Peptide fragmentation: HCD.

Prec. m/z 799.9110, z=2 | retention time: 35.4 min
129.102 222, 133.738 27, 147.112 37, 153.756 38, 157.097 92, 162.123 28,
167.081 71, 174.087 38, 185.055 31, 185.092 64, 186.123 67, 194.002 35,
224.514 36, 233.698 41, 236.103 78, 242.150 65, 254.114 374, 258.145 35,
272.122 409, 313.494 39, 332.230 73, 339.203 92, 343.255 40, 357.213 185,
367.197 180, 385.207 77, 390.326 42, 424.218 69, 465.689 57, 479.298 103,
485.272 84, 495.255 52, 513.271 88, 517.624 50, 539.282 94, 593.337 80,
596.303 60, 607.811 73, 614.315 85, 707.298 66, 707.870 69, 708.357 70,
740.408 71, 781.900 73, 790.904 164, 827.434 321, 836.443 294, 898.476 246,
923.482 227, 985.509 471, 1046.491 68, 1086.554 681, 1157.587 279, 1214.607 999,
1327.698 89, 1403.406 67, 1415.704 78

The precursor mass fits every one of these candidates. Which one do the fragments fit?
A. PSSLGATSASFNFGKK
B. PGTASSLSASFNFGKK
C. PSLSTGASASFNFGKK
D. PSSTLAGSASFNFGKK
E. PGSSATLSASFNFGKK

Candidate A: PSSLGATSASFNFGKK. How many b and y ions does each candidate match? 19 for A, 9 for B, 14 for C, 13 for D and 9 for E.

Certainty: 0.99
Peak labels: y12 (1214.607), y10 (1086.554), y9 (985.509), b3 (272.122), b3-H2O (254.114), y7 (827.434), y11 (1157.587), y8 (898.476), y1-H2O (129.102), a4 (357.213), b4-H2O (367.197), p-H2O++ (790.904), y4 (479.298), a2 (157.097), y13 (1327.698), b6 (513.271), b7 (614.315), a6 (485.272), y5 (593.337), b4 (385.207), y12++ (607.811), y3 (332.230), y6 (740.408), b2-H2O (167.081), b5-H2O (424.218), y14++ (707.870), int. GK (186.123), int. LGA (242.150), b2 (185.092), b7-H2O (596.303), b6-H2O (495.255), y1 (147.112), int. SLG (258.145)